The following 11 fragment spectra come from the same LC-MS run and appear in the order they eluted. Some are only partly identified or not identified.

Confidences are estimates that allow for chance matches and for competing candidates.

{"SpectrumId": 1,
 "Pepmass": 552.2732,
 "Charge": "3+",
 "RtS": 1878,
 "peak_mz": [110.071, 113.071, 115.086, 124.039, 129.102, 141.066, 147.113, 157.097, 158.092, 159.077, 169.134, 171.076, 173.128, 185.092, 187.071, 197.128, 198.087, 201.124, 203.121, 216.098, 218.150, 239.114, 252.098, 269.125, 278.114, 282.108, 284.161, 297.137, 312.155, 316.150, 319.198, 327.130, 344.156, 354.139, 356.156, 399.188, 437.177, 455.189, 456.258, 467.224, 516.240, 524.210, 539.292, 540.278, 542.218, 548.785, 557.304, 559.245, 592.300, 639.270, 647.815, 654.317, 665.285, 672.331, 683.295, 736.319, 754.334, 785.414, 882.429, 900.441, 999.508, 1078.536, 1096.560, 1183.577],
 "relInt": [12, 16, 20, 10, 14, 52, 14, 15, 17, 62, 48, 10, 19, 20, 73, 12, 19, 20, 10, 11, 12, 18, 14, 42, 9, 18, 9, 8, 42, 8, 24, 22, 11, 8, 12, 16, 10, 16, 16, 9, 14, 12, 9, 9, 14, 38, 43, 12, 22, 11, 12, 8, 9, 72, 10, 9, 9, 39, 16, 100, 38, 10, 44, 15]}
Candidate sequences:
1. GER[Deamidated]QSPVDIDTHTAK: 98%
Organism: Homo sapiens
Precursor neutral mass: 1653.798 Da
Stretches of unproven order: G1-E2
Peak labels:
| m/z | ion |
|---|---|
| 110.071 | immonium H |
| 129.102 | y1-H2O |
| 147.113 | y1 |
| 157.097 | int SP-CO |
| 159.077 | a2 |
| 169.134 | int PV-CO |
| 185.092 | int SP |
| 187.071 | b2 |
| 197.128 | int PV |
| 198.087 | int QS-H2O |
| 201.124 | y2-NH3 |
| 216.098 | int QS |
| 218.150 | y2 |
| 239.114 | int TH |
| 284.161 | int SPV |
| 312.155 | int PVD |
| 319.198 | y3 |
| 327.130 | b3-NH3 |
| 344.156 | b3 |
| 354.139 | int DTH |
| 399.188 | int SPVD |
| 455.189 | b4-NH3 |
| 456.258 | y4 |
| 467.224 | int IDTH |
| 539.292 | y5-H2O |
| 540.278 | y5-NH3 |
| 542.218 | b5-NH3 |
| 548.785 | y10^2 |
| 557.304 | y5 |
| 559.245 | b5 |
| 592.300 | y11^2 |
| 639.270 | b6-NH3 |
| 647.815 | y12-NH3^2 |
| 654.317 | y6-H2O |
| 672.331 | y6 |
| 785.414 | y7 |
| 882.429 | y8-H2O |
| 900.441 | y8 |
| 999.508 | y9 |
| 1096.560 | y10 |

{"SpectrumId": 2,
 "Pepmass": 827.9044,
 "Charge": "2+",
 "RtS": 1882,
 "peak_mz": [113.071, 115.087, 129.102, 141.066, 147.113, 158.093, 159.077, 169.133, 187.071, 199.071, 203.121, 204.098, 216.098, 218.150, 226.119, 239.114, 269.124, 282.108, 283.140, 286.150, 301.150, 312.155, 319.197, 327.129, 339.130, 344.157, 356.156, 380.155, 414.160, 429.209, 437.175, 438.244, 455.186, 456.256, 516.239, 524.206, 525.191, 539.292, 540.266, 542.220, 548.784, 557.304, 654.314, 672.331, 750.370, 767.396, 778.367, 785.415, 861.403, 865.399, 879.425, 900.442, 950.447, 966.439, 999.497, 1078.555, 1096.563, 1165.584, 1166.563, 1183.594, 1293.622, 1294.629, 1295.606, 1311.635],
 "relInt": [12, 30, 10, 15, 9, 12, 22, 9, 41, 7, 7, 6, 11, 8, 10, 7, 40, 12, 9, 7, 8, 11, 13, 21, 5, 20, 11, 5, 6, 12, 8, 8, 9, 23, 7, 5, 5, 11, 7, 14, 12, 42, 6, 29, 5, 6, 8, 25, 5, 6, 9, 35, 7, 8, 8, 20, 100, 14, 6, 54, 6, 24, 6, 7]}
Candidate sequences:
1. GER[Deamidated]QSPVDIDTHTAK: 99%
Organism: Homo sapiens
Precursor neutral mass: 1653.794 Da
Stretches of unproven order: G1-E2, P6-V7
Peak labels:
| m/z | ion |
|---|---|
| 129.102 | y1-H2O |
| 147.113 | y1 |
| 159.077 | a2 |
| 187.071 | b2 |
| 216.098 | int QS |
| 218.150 | y2 |
| 239.114 | int TH |
| 286.150 | int R[Deamidated]Q |
| 312.155 | int PVD |
| 319.197 | y3 |
| 327.129 | b3-NH3 |
| 344.157 | b3 |
| 438.244 | y4-H2O |
| 455.186 | b4-NH3 |
| 456.256 | y4 |
| 539.292 | y5-H2O |
| 540.266 | int PVDID |
| 542.220 | b5-NH3 |
| 548.784 | y10^2 |
| 557.304 | y5 |
| 654.314 | y6-H2O |
| 672.331 | y6 |
| 785.415 | y7 |
| 900.442 | y8 |
| 1078.555 | y10-H2O |
| 1096.563 | y10 |
| 1165.584 | y11-H2O |
| 1166.563 | y11-NH3 |
| 1183.594 | y11 |
| 1294.629 | y12-NH3 |

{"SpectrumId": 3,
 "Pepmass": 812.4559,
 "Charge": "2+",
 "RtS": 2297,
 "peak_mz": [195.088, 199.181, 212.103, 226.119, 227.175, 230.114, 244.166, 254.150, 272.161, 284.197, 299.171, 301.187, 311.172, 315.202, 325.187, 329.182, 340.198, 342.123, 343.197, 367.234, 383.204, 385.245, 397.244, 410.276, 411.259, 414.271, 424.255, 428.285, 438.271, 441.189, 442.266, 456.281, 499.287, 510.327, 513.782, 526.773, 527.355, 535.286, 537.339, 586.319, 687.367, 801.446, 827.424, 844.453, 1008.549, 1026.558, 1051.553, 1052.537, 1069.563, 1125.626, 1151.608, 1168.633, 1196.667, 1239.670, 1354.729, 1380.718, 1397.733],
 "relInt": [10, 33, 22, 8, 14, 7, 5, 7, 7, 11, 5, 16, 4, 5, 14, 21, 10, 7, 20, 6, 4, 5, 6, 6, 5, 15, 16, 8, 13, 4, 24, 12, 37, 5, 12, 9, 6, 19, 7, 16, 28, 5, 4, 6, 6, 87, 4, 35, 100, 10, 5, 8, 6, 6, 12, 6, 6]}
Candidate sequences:
1. LIGTAVPQR[Deamidated]TSPTGPK: 95%
2. LIGTAVPQ[Deamidated]RTSPTGPK: 5%
Organism: Homo sapiens
Precursor neutral mass: 1622.897 Da
Stretches of unproven order: P7-Q8, P12-T13, P15-K16
Peak labels, assuming the first:
| m/z | ion |
|---|---|
| 199.181 | a2 |
| 212.103 | int GTA-H2O |
| 226.119 | int PQ |
| 227.175 | b2 |
| 230.114 | int GTA |
| 244.166 | y2 |
| 254.150 | int IGT-H2O |
| 272.161 | int IGT |
| 284.197 | b3 |
| 301.187 | y3 |
| 325.187 | int VPQ |
| 329.182 | int GTAV |
| 343.197 | int IGTA |
| 367.234 | b4-H2O |
| 383.204 | int PQR[Deamidated] |
| 385.245 | b4 |
| 428.285 | a5 |
| 438.271 | b5-H2O |
| 456.281 | b5 |
| 499.287 | y5 |
| 526.773 | y10-NH3^2 |
| 535.286 | y10^2 |
| 537.339 | b6-H2O |
| 586.319 | y6 |
| 687.367 | y7 |
| 827.424 | y8-NH3 |
| 844.453 | y8 |
| 1051.553 | y10-H2O |
| 1052.537 | y10-NH3 |
| 1069.563 | y10 |
| 1125.626 | b11 |
| 1151.608 | y11-NH3 |
| 1168.633 | y11 |
| 1239.670 | y12 |
| 1380.718 | y14-NH3 |
| 1397.733 | y14 |

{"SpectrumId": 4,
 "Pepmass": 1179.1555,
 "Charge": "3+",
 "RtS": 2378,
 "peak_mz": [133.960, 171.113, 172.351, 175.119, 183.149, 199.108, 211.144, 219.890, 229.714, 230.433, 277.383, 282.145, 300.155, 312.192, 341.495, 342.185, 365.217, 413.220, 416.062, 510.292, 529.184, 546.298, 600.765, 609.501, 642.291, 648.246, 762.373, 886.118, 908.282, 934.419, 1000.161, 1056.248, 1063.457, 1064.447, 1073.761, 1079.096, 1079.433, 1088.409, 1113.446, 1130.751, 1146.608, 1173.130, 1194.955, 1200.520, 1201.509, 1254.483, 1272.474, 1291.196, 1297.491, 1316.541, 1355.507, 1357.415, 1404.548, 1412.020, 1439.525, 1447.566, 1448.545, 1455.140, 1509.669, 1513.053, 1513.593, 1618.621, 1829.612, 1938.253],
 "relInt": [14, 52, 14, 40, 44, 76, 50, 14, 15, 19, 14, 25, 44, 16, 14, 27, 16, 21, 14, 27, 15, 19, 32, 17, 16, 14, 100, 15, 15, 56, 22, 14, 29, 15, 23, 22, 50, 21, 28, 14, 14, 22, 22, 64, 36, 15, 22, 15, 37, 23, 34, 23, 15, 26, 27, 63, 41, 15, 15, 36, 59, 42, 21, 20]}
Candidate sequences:
1. TPTPLMANDSTETSEAGEEEEDHEGDSENKER at M+1: 70%
2. TPTPLMAN[Deamidated]DSTETSEAGEEEEDHEGDSENKER: 20%
Organism: Homo sapiens
Precursor neutral mass: 3534.445 Da (M+1 peak)
Peak labels, assuming the first:
| m/z | ion |
|---|---|
| 171.113 | a2 |
| 175.119 | y1 |
| 183.149 | int PL-CO |
| 199.108 | b2 |
| 211.144 | int PL |
| 282.145 | b3-H2O |
| 300.155 | b3 |
| 312.192 | int TPL |
| 342.185 | int PLM |
| 413.220 | int PLMA |
| 510.292 | b5 |
| 546.298 | y4 |
| 600.765 | y10^2 |
| 642.291 | int PLMAND |
| 762.373 | y6 |
| 934.419 | y8 |
| 1063.457 | y9 |
| 1079.433 | y19-H2O^2 |
| 1194.955 | y21-NH3^2 |
| 1200.520 | y10 |
| 1447.566 | y26^2 |

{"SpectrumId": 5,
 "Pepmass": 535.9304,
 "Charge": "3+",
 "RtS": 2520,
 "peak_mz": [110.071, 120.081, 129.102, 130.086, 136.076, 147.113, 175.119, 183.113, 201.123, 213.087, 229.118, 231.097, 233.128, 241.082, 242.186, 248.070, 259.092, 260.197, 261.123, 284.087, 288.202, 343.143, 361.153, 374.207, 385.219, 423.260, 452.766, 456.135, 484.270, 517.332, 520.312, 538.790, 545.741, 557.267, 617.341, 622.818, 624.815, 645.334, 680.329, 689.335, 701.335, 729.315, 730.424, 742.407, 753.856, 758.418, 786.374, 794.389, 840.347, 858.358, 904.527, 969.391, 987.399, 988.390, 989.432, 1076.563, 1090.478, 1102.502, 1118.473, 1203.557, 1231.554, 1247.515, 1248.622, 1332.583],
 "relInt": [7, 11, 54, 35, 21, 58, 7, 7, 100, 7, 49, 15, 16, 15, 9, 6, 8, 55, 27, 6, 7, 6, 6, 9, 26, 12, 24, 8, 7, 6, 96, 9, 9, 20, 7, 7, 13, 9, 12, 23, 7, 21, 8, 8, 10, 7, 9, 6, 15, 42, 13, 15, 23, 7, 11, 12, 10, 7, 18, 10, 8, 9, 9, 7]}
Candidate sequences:
1. VEEGDGDIRDPYLK: 99%
Organism: Homo sapiens
Precursor neutral mass: 1604.769 Da
Stretches of unproven order: G4-D5, G6-D7, I8-D10
Peak labels:
| m/z | ion |
|---|---|
| 129.102 | y1-H2O |
| 130.086 | y1-NH3 |
| 136.076 | immonium Y |
| 147.113 | y1 |
| 201.123 | a2 |
| 213.087 | int DP |
| 229.118 | b2 |
| 231.097 | int EE-CO |
| 233.128 | int PY-CO |
| 241.082 | int EE-H2O |
| 242.186 | y2-H2O |
| 259.092 | int EE |
| 260.197 | y2 |
| 261.123 | int PY |
| 374.207 | int PYL |
| 385.219 | int DIR |
| 423.260 | y3 |
| 452.766 | y7^2 |
| 520.312 | y4 |
| 538.790 | y9^2 |
| 624.815 | y11^2 |
| 680.329 | y12-H2O^2 |
| 689.335 | y12^2 |
| 753.856 | y13^2 |
| 904.527 | y7 |
| 1076.563 | y9 |
| 1248.622 | y11 |

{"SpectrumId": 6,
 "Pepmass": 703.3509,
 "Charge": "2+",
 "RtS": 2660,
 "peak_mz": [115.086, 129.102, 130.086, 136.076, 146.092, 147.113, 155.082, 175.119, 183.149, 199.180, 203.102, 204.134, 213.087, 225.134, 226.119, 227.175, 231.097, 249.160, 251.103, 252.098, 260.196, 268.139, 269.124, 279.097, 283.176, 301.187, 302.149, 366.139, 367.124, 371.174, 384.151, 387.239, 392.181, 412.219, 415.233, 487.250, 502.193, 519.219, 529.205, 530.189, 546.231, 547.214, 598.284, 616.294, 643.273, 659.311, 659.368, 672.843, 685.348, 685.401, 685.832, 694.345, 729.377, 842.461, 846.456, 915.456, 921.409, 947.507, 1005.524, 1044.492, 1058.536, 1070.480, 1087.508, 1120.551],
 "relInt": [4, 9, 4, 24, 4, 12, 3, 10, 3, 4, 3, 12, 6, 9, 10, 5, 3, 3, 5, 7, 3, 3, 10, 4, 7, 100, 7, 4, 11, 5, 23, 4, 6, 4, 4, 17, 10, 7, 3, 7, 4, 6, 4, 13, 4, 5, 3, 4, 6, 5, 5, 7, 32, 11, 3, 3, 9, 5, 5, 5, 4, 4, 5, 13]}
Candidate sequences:
1. QR[Deamidated]DYILEGEPGK: 80%
2. Q[Deamidated]RDYILEGEPGK: 20%
Organism: Homo sapiens
Precursor neutral mass: 1404.687 Da
Peak labels, assuming the first:
| m/z | ion |
|---|---|
| 129.102 | y1-H2O |
| 130.086 | y1-NH3 |
| 136.076 | immonium Y |
| 147.113 | y1 |
| 155.082 | int PG |
| 199.180 | int IL-CO |
| 204.134 | y2 |
| 227.175 | int IL |
| 251.103 | int DY-CO |
| 268.139 | b2-H2O |
| 269.124 | b2-NH3 |
| 279.097 | int DY |
| 283.176 | y3-H2O |
| 301.187 | y3 |
| 384.151 | b3-NH3 |
| 392.181 | int DYI |
| 412.219 | y4-H2O |
| 487.250 | y5 |
| 546.231 | b4-H2O |
| 547.214 | b4-NH3 |
| 598.284 | y6-H2O |
| 616.294 | y6 |
| 659.311 | b5-H2O |
| 694.345 | p-H2O^2 |
| 729.377 | y7 |
| 842.461 | y8 |
| 1005.524 | y9 |
| 1087.508 | b9-H2O |
| 1120.551 | y10 |

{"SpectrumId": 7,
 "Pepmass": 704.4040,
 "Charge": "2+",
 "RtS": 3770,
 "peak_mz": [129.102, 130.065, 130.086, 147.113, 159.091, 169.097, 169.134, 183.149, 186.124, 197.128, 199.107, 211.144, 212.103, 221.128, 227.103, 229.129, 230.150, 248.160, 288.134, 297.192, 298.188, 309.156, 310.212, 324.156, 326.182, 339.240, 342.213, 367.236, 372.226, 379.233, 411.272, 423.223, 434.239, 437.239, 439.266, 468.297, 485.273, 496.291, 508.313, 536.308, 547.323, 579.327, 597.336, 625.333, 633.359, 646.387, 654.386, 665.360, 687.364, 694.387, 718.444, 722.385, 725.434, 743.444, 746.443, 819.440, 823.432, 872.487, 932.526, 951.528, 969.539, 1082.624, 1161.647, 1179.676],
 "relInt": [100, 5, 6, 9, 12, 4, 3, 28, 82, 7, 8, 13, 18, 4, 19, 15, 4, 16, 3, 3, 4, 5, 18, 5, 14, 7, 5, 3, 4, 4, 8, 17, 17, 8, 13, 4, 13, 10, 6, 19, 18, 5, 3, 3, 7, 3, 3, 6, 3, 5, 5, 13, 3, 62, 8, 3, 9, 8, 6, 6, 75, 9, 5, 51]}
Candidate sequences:
1. [Carbamyl]-GKPLPEPVLWTK: 99%
Organism: Homo sapiens
Precursor neutral mass: 1406.793 Da
Stretches of unproven order: none
Peak labels:
| m/z | ion |
|---|---|
| 129.102 | y1-H2O |
| 130.086 | y1-NH3 |
| 147.113 | y1 |
| 159.091 | immonium W |
| 169.134 | int PV-CO |
| 183.149 | int PL-CO |
| 197.128 | int PV |
| 199.107 | int PE-CO |
| 211.144 | int PL |
| 212.103 | b2-NH3 |
| 227.103 | int PE |
| 229.129 | b2 |
| 230.150 | y2-H2O |
| 248.160 | y2 |
| 288.134 | int WT |
| 298.188 | a3 |
| 309.156 | b3-NH3 |
| 310.212 | int PVL |
| 324.156 | int PEP |
| 326.182 | b3 |
| 339.240 | int KPL |
| 372.226 | y6^2 |
| 411.272 | a4 |
| 423.223 | int PEPV |
| 434.239 | y3 |
| 437.239 | int PLPE |
| 439.266 | b4 |
| 485.273 | y8^2 |
| 496.291 | int PVLW |
| 536.308 | int PEPVL |
| 547.323 | y4 |
| 597.336 | int PVLWT |
| 633.359 | int PLPEPV |
| 646.387 | y5 |
| 654.386 | y11^2 |
| 665.360 | b6 |
| 722.385 | int PEPVLW |
| 725.434 | y6-H2O |
| 743.444 | y6 |
| 872.487 | y7 |
| 951.528 | y8-H2O |
| 969.539 | y8 |
| 1082.624 | y9 |
| 1179.676 | y10 |

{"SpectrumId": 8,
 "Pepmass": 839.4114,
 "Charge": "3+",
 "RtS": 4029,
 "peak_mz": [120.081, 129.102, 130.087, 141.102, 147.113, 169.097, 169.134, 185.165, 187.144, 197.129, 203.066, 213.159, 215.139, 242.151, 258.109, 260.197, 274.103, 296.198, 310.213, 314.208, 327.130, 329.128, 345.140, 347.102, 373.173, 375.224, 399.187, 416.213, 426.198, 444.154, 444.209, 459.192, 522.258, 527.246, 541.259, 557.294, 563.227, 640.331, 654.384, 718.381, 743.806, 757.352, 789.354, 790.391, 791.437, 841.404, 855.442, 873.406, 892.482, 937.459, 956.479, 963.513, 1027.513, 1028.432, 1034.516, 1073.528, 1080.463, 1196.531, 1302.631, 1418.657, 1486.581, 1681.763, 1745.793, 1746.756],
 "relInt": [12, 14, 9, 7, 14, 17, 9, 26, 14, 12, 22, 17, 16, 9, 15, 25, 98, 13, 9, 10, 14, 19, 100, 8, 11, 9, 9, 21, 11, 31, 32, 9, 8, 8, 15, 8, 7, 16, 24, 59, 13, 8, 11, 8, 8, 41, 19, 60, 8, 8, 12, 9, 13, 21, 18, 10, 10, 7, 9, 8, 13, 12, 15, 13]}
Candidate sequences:
1. SDAAVLTIPAC[Carbamidomethyl]DFQATHPVM[Oxidation]DLK: 99%
Organism: Homo sapiens
Precursor neutral mass: 2515.212 Da
Stretches of unproven order: S1-D2, T7-I8, P9-A10, C11-A15, P18-V19
Peak labels:
| m/z | ion |
|---|---|
| 120.081 | immonium F |
| 129.102 | y1-H2O |
| 130.087 | y1-NH3 |
| 141.102 | int PA-CO |
| 147.113 | y1 |
| 169.097 | int PA |
| 169.134 | int PV-CO |
| 185.165 | int VL-CO |
| 187.144 | int LT-CO |
| 197.129 | int PV |
| 203.066 | b2 |
| 213.159 | int VL |
| 215.139 | int LT |
| 242.151 | int AAV |
| 258.109 | int DAA |
| 260.197 | y2 |
| 274.103 | b3 |
| 296.198 | int VLT-H2O |
| 314.208 | int VLT |
| 327.130 | b4-H2O |
| 329.128 | int PAC[Carbamidomethyl] |
| 345.140 | b4 |
| 347.102 | int AC[Carbamidomethyl]D |
| 375.224 | y3 |
| 416.213 | a5 |
| 426.198 | b5-H2O |
| 444.154 | int PAC[Carbamidomethyl]D |
| 444.209 | b5 |
| 459.192 | int PVM[Oxidation]D |
| 522.258 | y4 |
| 557.294 | b6 |
| 640.331 | b7-H2O |
| 654.384 | y6-CH4SO |
| 718.381 | y6 |
| 789.354 | y13^2 |
| 791.437 | y7-CH4SO |
| 841.404 | y15-CH4SO^2 |
| 855.442 | y7 |
| 873.406 | y15^2 |
| 892.482 | y8-CH4SO |
| 956.479 | y8 |
| 1745.793 | y15 |

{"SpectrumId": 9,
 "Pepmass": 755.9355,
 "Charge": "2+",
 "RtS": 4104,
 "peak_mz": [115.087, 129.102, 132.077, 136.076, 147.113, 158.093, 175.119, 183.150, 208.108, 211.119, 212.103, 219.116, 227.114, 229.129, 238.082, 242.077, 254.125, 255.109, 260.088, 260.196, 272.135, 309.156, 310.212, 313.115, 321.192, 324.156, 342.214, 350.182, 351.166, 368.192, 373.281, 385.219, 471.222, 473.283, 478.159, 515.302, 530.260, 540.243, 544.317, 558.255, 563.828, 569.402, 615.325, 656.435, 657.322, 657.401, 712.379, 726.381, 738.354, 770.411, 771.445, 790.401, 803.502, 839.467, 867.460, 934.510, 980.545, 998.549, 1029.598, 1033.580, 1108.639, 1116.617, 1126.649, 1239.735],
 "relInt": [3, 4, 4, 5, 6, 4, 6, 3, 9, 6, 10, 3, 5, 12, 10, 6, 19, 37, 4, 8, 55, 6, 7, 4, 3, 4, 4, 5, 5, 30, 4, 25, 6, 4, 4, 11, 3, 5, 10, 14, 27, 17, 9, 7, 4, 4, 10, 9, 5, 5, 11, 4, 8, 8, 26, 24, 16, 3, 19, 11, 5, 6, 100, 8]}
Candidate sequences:
1. NR[Deamidated]LPPEFSPVIIK: 99%
Organism: Homo sapiens
Precursor neutral mass: 1509.856 Da
Stretches of unproven order: N1-R2, P5-E6, P9-V10
Peak labels:
| m/z | ion |
|---|---|
| 129.102 | y1-H2O |
| 147.113 | y1 |
| 254.125 | b2-H2O |
| 255.109 | b2-NH3 |
| 260.196 | y2 |
| 272.135 | b2 |
| 310.212 | int PVI |
| 324.156 | int PPE |
| 368.192 | b3-NH3 |
| 373.281 | y3 |
| 385.219 | b3 |
| 471.222 | int PPEF |
| 515.302 | y9^2 |
| 558.255 | int PPEFS |
| 563.828 | y10^2 |
| 569.402 | y5 |
| 656.435 | y6 |
| 657.322 | int PEFSPV |
| 803.502 | y7 |
| 1029.598 | y9 |
| 1108.639 | y10-H2O |
| 1126.649 | y10 |
| 1239.735 | y11 |

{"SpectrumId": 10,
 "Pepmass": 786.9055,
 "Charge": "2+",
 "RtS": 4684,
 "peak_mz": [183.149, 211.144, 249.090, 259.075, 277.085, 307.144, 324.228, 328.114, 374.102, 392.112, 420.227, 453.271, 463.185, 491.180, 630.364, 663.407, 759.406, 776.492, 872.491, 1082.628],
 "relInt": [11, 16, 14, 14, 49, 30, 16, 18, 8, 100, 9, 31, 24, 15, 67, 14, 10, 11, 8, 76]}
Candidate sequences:
1. M[Oxidation]EDVPLLEPLIC[Carbamidomethyl]K: 99%
Organism: Homo sapiens
Precursor neutral mass: 1571.796 Da
Stretches of unproven order: M1-E2, P5-L6, P9-L10, C12-K13
Peak labels:
| m/z | ion |
|---|---|
| 183.149 | int PL-CO |
| 211.144 | int PL |
| 249.090 | a2 |
| 259.075 | b2-H2O |
| 277.085 | b2 |
| 307.144 | y2 |
| 324.228 | int PLL |
| 328.114 | b3-CH4SO |
| 374.102 | b3-H2O |
| 392.112 | b3 |
| 420.227 | y3 |
| 453.271 | int PLLE |
| 463.185 | a4 |
| 491.180 | b4 |
| 630.364 | y5 |
| 663.407 | int PLLEPL |
| 759.406 | y6 |
| 872.491 | y7 |
| 1082.628 | y9 |

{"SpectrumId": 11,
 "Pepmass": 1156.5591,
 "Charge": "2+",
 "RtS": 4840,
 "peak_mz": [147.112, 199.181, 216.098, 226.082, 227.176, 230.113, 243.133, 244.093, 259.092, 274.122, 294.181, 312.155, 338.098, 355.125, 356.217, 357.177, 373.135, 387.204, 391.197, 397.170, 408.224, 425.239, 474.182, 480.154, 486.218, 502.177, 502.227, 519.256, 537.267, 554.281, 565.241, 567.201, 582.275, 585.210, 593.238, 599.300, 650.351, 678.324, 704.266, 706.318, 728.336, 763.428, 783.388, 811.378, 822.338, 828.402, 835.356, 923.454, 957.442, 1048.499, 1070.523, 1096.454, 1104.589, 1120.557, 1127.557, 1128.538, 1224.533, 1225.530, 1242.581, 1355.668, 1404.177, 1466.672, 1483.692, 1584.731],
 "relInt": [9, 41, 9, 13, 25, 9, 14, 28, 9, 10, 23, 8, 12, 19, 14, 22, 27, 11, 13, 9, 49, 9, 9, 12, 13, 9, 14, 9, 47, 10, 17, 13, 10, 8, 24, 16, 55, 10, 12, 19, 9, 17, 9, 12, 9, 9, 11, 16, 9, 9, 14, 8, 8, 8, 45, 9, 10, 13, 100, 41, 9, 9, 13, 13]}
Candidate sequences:
1. LLENEETQIN[Deamidated]GFC[Carbamidomethyl]IIENFK: 99%
Organism: Homo sapiens
Precursor neutral mass: 2311.104 Da
Stretches of unproven order: N4-E5, T7-Q8
Peak labels:
| m/z | ion |
|---|---|
| 147.112 | y1 |
| 199.181 | a2 |
| 216.098 | int EN-CO |
| 226.082 | int EN-H2O |
| 227.176 | b2 |
| 230.113 | int TQ |
| 243.133 | int LE |
| 244.093 | int EN |
| 259.092 | int EE |
| 274.122 | int C[Carbamidomethyl]I |
| 294.181 | y2 |
| 355.125 | int ENE-H2O |
| 356.217 | b3 |
| 357.177 | int LEN |
| 373.135 | int ENE |
| 387.204 | int C[Carbamidomethyl]II |
| 391.197 | y3-NH3 |
| 408.224 | y3 |
| 474.182 | int NEET |
| 480.154 | int N[Deamidated]GFC[Carbamidomethyl] |
| 486.218 | int LENE |
| 502.177 | int ENEE |
| 519.256 | y4-H2O |
| 537.267 | y4 |
| 582.275 | b5-NH3 |
| 599.300 | b5 |
| 650.351 | y5 |
| 678.324 | y11^2 |
| 728.336 | b6 |
| 763.428 | y6 |
| 811.378 | b7-H2O |
| 923.454 | y7 |
| 957.442 | b8 |
| 1070.523 | b9 |
| 1127.557 | y9 |
| 1242.581 | b11 |
| 1355.668 | y11 |
| 1466.672 | y12-NH3 |

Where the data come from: The sample material stems from Homo sapiens. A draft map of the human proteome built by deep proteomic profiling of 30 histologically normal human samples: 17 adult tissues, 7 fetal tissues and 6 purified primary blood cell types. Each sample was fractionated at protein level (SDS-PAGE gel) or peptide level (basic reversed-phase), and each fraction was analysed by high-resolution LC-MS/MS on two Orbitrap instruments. Conditions of this sample: clinical group: histologically normal; time: adult; material: retina; extract: basic reversed-phase peptide fractionation; method: basic reversed-phase fractionation, LTQ Orbitrap Elite; fraction: 16. Enzyme: trypsin. Fragmentation mode: HCD.